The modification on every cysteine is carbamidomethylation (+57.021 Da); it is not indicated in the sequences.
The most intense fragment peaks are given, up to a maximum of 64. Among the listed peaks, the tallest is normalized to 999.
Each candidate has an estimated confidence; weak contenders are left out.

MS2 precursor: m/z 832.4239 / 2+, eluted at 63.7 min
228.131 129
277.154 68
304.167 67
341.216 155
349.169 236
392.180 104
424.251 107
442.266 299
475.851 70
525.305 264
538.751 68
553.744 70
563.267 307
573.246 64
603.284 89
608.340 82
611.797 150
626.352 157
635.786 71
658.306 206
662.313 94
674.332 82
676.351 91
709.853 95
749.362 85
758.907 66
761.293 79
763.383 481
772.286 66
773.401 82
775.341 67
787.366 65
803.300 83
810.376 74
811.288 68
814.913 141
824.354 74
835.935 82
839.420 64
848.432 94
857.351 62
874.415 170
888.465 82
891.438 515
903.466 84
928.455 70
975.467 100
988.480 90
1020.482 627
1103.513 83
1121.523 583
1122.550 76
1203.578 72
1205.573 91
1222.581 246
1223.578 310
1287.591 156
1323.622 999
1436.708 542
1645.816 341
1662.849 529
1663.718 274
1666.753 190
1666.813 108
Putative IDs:
* NILTTTEQSLDVDSK	firm, 99%
Theoretical neutral mass: 1662.8312 Da
Precursor error: +1.2 ppm
Explained intensity: 62%
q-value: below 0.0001
Residues the ladder does not order: N1-I2, D11-V12, D13-K15
Annotation: 1323.622: y12 | 1020.482: y9 | 1121.523: y10 | 1436.708: y13 | 891.438: y8 | 763.383: y7 | 1223.578: y11 iso1 | 563.267: y5 | 442.266: b4 | 525.305: b5-18 | 1222.581: y11 | 349.169: y3 | 874.415: y8-17 | 626.352: b6-18 | 341.216: b3 | 611.797: y11^2 | 228.131: b2 | 424.251: b4-18 | 709.853: y13-18^2 | 662.313: y12^2 | 676.351: y6 | 988.480: b9 | 603.284: y11-17^2 | 1103.513: y10-18 | 773.401: b7

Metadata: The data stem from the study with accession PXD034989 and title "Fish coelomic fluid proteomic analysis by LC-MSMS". Cleavage enzyme: trypsin. Instrument = timsTOF Pro.